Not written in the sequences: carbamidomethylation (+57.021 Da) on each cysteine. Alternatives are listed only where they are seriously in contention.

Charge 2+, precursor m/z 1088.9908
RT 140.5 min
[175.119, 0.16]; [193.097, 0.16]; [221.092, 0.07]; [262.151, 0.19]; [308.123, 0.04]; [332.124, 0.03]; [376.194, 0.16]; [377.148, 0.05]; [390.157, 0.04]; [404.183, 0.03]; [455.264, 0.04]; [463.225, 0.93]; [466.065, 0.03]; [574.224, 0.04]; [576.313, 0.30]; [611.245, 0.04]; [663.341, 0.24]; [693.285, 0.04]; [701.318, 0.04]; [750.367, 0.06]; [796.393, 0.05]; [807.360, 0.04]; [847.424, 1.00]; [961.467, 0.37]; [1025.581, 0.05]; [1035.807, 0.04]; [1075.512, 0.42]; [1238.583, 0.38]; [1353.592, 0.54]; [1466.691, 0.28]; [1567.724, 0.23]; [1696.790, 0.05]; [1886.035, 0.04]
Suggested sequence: GYSSSQTLDYNNPSSISNSR (0.99)
PTMs: none
Chemical formula: C89H137N27O37
Monoisotopic mass: 2175.9669 Da
Share of listed intensity explained: 91%
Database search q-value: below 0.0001
From protein: Lipase domain-containing protein (TRIADDRAFT_57870, B3S1S7)
Position in protein: 39-58
Residues whose order the peaks leave open: G1-Y2, S4-Q6
Peak annotations:
ion	m/z
y1+	175.119
a2+	193.097
b2+	221.092
y2+	262.151
b3+	308.123
y3+	376.194
b4-H2O+	377.148
y4+	463.225
y5+	576.313
y6+	663.341
b7-H2O+	693.285
y7+	750.367
y8+	847.424
y9+	961.467
y10+	1075.512
y11+	1238.583
y12+	1353.592
y13+	1466.691
y14+	1567.724

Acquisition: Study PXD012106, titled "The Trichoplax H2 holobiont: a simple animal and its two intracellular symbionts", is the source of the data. Sample organism: Trichoplax sp. H2. The protein sample was treated with trypsin for digestion. Mass spectrometer: Q Exactive. Fragmentation method: HCD.